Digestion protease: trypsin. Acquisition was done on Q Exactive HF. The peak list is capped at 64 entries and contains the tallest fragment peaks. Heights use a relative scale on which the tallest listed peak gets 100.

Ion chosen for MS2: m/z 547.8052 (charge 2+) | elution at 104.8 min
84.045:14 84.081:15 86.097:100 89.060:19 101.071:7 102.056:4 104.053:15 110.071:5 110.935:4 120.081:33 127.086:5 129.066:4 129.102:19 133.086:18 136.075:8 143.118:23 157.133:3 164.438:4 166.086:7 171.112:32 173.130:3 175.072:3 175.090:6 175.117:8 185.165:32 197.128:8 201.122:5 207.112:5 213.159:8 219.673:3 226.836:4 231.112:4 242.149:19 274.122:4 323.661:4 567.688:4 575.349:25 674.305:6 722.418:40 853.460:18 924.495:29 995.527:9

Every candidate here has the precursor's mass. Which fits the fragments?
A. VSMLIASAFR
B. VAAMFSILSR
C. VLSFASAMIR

Candidate B.

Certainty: 0.99
Assigned peaks: Imm-L/I (86.097), y6 (722.418), Imm-F (120.081), b2 (171.112), y8 (924.495), y5 (575.349), a2 (143.118), b3 (242.149), y7 (853.460), Imm-M (104.053), y9 (995.527), y1 (175.117), internal SI (201.122), internal AAM (274.122)